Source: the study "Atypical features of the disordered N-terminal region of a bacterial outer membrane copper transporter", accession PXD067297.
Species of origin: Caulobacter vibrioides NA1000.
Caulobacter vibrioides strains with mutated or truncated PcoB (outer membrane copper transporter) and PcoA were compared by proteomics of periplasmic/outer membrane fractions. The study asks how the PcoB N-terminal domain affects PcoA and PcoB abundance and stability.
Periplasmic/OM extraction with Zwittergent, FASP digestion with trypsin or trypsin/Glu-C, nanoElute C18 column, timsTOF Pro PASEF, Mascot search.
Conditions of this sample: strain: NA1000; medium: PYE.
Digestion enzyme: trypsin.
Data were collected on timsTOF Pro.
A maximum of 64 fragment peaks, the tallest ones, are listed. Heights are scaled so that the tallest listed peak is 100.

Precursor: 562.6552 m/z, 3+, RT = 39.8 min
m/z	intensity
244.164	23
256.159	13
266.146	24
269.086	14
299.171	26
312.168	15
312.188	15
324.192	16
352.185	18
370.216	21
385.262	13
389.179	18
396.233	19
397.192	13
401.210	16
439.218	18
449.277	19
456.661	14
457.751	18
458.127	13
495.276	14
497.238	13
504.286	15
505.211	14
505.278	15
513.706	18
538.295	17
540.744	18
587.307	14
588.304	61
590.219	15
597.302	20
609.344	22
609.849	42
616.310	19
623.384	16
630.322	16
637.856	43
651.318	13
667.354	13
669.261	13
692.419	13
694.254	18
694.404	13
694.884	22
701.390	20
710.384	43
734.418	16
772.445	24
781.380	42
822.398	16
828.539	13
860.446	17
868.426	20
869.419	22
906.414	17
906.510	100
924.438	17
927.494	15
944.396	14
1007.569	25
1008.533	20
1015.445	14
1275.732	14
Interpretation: AAGVLGPLTPVSHLEPK
Estimated probability: 0.99
Next best: n/a
Modifications: none
Calculated mass: 1684.9512 Da
Error: -4.4 ppm
Matched intensity: 27%
Cleavages seen: 8 of 16
Neutral mass: 1684.944 Da
Specificity: one end was not made by the enzyme
Peak annotations:
y2: 244.164
y6: 710.384
y8: 906.510
y9: 1007.569
y9^2: 504.286
y11^2: 609.344
y12^2: 637.856
y13^2: 694.404
y15^2: 772.445
b4: 299.171
y9-18^2: 495.276